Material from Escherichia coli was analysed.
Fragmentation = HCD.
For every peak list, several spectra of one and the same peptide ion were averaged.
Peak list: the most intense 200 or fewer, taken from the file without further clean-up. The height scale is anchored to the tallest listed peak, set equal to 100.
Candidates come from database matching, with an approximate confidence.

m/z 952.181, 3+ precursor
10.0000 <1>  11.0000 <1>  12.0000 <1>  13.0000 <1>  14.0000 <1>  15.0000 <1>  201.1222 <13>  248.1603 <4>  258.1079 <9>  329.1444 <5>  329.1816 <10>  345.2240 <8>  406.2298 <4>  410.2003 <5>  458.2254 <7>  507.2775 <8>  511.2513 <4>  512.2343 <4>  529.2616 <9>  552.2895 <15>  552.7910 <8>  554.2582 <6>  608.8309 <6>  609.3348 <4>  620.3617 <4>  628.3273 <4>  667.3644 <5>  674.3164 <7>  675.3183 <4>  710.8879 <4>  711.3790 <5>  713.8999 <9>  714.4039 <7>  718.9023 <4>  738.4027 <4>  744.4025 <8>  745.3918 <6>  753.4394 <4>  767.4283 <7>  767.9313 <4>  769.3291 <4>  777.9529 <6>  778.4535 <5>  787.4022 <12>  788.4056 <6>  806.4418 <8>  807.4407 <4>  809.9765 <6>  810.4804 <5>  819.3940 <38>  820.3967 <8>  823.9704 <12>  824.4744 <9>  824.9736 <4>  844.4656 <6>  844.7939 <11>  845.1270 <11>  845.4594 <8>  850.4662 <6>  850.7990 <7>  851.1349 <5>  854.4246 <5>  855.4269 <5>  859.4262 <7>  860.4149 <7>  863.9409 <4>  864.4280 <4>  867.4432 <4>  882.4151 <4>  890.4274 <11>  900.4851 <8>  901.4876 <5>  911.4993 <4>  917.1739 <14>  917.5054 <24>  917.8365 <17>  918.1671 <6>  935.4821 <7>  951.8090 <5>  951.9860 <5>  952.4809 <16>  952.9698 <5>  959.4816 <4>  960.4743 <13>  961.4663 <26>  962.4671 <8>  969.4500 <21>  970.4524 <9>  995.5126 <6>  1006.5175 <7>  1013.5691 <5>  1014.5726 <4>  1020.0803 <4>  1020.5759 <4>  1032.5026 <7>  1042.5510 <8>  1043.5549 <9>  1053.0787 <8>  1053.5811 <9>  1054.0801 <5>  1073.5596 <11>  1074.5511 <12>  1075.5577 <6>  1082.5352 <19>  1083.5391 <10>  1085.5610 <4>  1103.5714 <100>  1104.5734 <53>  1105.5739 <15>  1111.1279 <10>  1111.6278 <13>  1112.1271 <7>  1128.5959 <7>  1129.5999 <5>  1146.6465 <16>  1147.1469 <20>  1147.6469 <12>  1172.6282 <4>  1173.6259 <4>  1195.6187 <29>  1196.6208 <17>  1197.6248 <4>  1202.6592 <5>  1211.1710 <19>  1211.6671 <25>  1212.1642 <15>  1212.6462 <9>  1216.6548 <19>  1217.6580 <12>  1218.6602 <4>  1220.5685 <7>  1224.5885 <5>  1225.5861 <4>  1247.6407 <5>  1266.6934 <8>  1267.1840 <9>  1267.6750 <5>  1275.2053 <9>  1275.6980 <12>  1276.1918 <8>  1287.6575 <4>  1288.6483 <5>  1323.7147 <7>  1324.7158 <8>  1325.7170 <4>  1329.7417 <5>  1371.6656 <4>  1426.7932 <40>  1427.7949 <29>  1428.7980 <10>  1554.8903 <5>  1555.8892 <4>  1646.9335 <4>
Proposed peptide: SLQEAVM[Carbamidomethyl]EEIIKPILPAEWLTSATK
How sure: very likely
Modifications: carbamidomethylation on M7; Share of listed intensity explained: 33%; Cleavages seen: 18 of 24; From protein: S-adenosylmethionine synthase (metK, P0A817); Order not shown by the fragments: S1-L2, E8-I11, S22-A23, T24-K25
Annotation: y10 (1103.5714), y10 M+1 (1104.5734), y13 (1426.7932), y13 M+1 (1427.7949), y11 (1216.6548), y10²⁺ (552.2895), y10 M+2 (1105.5739), b2 (201.1222), y11 M+1 (1217.6580), b3 (329.1816), y13 M+2 (1428.7980), y13²⁺ (713.8999), b5 (529.2616), y7 (806.4418), y10²⁺ M+1 (552.7910), y5 (507.2775), b4 (458.2254), y13²⁺ M+1 (714.4039), y8 (935.4821), y9 (1006.5175), y11²⁺ (608.8309), y14²⁺ (777.9529), y14 (1554.8903), y14²⁺ M+1 (778.4535), y12 (1329.7417), internal-QEA (329.1444), y18²⁺ M+1 (1020.5759), b5-H2O (511.2513), y6 (620.3617), y10-H2O (1085.5610), y4 (406.2298), y7 M+1 (807.4407), y14 M+1 (1555.8892), y11²⁺ M+1 (609.3348), b6 (628.3273), b5-NH3 (512.2343), y2 (248.1603), y11 M+2 (1218.6602), y18²⁺ (1020.0803)